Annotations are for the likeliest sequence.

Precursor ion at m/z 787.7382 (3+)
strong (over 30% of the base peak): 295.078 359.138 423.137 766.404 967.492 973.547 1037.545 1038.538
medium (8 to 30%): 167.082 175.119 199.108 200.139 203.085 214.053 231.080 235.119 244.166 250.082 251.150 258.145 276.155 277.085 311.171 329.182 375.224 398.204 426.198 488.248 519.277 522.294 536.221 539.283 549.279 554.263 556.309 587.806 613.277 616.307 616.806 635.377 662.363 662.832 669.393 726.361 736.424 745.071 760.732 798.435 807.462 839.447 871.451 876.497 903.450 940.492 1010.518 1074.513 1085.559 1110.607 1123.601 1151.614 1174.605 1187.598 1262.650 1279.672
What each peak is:
175.119: y1 +R
613.277: y5
726.361: y6 +I
839.447: y7 +I
940.492: y8 +T
1037.545: y9 +P
519.277: y9^2+
1174.605: y10 +H
587.806: y10^2+
903.450: y15^2+
200.139: b2 +KA
329.182: b3 +E
556.309: b5 +NL
669.393: b6 +L
798.435: b7 +E
1074.513: b9 +M(ox)E
1187.598: b10 +I
662.832: b11^2+ +H
549.279: y5-CH4SO
662.363: y6-CH4SO
876.497: y8-CH4SO
973.547: y9-CH4SO
1110.607: y10-CH4SO
871.451: y15-CH4SO^2+
311.171: b3-H2O
426.198: b4-NH3
539.283: b5-NH3
1010.518: b9-CH4SO
1123.601: b10-CH4SO
766.404: precursor-CH4SO^3+
Candidate peptides:
  KAENLLEM(ox)EIHPTIIAM(ox)GYR (confidence 99%)
Modifications: oxidation on M8 and oxidation on M17; Monoisotopic mass: 2360.1868 Da; Explained intensity: 45%; Cleavages seen: 13 of 19; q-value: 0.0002; Protein: Thermosome subunit beta (thsB, O26885); Species: Methanothermobacter thermautotrophicus; Measured neutral mass: 2360.193 Da

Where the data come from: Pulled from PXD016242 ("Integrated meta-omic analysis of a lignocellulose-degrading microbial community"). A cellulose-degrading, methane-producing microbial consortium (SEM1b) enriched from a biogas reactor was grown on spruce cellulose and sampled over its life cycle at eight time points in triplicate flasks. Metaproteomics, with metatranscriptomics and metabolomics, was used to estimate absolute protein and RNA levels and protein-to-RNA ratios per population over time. Conditions of this sample: organism: SEM1b microbial consortium (Ruminiclostridium thermocellum, Coprothermobacter proteolyticus, Methanothermobacter thermautotrophicus and others); material: cells from culture; medium: spruce cellulose medium; time: 23 h. Digestion of the proteins employed trypsin. Measured on Q Exactive (HCD).